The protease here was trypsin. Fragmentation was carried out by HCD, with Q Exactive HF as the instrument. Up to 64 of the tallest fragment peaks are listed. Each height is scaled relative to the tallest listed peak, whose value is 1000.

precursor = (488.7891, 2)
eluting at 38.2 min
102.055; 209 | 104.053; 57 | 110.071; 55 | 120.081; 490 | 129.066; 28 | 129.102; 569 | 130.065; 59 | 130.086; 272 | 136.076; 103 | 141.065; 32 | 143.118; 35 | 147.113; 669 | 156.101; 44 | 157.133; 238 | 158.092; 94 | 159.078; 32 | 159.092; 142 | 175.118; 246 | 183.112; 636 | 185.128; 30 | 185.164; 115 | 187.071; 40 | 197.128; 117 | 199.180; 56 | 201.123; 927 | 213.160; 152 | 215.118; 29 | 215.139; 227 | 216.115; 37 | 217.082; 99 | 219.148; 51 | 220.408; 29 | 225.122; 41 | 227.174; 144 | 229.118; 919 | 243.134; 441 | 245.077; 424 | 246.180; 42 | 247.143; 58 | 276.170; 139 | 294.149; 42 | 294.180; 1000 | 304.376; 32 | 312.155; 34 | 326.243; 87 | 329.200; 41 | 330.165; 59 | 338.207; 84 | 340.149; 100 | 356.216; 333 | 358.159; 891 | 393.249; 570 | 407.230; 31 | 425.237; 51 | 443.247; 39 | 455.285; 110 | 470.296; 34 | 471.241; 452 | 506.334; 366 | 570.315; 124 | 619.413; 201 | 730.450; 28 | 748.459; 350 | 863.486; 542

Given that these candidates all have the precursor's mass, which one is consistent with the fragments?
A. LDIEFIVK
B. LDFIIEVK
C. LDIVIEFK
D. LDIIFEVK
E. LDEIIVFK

Option E. b and y ions matched to peaks: 7 for A, 5 for B, 5 for C, 6 for D and 10 for E.

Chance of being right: 0.99
Peak labels: y1 at 147.113 | y2 at 294.180 | y3 at 393.249 | y4 at 506.334 | y5 at 619.413 | y6 at 748.459 | y7 at 863.486 | b2 at 229.118 | b3 at 358.159 | b4 at 471.241 | y1-H2O at 129.102 | y1-NH3 at 130.086 | y2-H2O at 276.170 | y6-H2O at 730.450 | b3-H2O at 340.149 | a2 at 201.123 | a3 at 330.165 | a4 at 443.247 | int IV-CO at 185.164 | int II-CO at 199.180 | int IV at 213.160 | int EI-CO at 215.139 | int DE-CO at 217.082 | int VF-CO at 219.148 | int EI-H2O at 225.122 | int II at 227.174 | int EI at 243.134 | int DE at 245.077 | int VF at 247.143 | int IIV at 326.243 | int EII-H2O at 338.207 | int EII at 356.216 | int EIIV at 455.285 | immonium E at 102.055 | immonium F at 120.081